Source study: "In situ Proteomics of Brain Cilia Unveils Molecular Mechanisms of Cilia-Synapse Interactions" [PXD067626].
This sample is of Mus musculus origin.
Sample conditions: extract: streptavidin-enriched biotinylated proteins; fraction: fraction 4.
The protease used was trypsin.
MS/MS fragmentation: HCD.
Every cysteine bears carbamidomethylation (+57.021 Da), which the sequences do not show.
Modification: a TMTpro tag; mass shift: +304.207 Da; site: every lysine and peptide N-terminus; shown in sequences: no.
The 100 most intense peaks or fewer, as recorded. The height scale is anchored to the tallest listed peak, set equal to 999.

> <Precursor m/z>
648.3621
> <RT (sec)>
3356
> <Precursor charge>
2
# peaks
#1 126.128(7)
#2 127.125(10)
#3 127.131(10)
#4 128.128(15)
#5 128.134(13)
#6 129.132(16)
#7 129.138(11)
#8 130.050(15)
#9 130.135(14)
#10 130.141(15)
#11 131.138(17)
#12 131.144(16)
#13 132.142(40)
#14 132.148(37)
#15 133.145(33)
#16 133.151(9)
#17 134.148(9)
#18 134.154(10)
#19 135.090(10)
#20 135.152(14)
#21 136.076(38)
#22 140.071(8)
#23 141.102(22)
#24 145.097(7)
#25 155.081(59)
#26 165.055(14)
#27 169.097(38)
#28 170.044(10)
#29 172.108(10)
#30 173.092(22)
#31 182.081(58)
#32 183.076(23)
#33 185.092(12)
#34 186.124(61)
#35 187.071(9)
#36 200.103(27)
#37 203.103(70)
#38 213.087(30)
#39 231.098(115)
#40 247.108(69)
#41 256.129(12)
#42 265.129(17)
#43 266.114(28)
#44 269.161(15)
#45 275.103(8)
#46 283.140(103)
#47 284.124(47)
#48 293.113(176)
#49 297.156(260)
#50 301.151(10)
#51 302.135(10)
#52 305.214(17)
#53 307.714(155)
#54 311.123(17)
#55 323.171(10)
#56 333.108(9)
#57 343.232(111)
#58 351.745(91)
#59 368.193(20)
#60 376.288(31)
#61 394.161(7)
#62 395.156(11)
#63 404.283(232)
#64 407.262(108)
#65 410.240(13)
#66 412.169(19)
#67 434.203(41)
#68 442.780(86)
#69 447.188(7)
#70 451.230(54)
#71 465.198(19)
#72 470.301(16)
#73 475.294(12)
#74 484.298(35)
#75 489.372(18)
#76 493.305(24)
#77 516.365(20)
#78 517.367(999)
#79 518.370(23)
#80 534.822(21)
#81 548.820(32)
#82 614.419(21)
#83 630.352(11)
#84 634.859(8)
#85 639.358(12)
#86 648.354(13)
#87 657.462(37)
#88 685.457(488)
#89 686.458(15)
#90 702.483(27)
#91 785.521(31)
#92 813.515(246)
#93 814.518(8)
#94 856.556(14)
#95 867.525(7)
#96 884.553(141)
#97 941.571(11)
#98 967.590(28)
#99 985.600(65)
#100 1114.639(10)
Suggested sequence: VLPAQATEY (0.99)
Modified residues: only the fixed ones | Error: +0.2 ppm | Share of listed intensity explained: 76% | Bonds covered: 8 of 8 | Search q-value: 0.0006 | Protein match: Staphylococcal nuclease domain-containing protein 1 (Snd1, Q78PY7) | Protein positions: 788-796
Fragment ions: 517.367 b2+ | 685.457 b4+ | 297.156 int(PAQ) | 813.515 b5+ | 404.283 b1+ | 293.113 y2-H2O+ | 884.553 b6+ | 231.098 int(TE) | 283.140 int(QAT-H2O) | 203.103 int(TE-CO) | 985.600 b7+ | 155.081 int(AT-H2O) | 182.081 y1+ | 284.124 int(ATE-H2O) | 132.142 reporter | 169.097 int(PA) | 136.076 Y immonium | 657.462 a4+ | 132.148 reporter | 133.145 reporter | 376.288 a1+ | 785.521 a5+ | 213.087 int(TE-H2O) | 967.590 b7-H2O+ | 200.103 int(AQ) | 518.370 b2+ M+1 | 141.102 int(PA-CO) | 173.092 int(AT) | 614.419 b3+ | 368.193 int(PAQA) | 412.169 y3+ | 465.198 y4-H2O+ | 489.372 a2+ | 131.138 reporter | 305.214 cleaved tag | 311.123 y2+ | 129.132 reporter | 131.144 reporter | 130.141 reporter | 686.458 b4+ M+1 | 128.128 reporter | 856.556 a6+ | 130.135 reporter | 135.152 reporter | 410.240 int(LPAQ) | 128.134 reporter | 639.358 precursor-H2O++ | 129.138 reporter | 301.151 int(QAT) | 1114.639 b8+ | 134.154 reporter | 172.108 int(AQ-CO) | 127.125 reporter | 127.131 reporter | 302.135 int(ATE) | 133.151 reporter | 134.148 reporter | 814.518 b5+ M+1 | 126.128 reporter | 145.097 int(AT-CO) | 867.525 b6-NH3+ | 394.161 y3-H2O+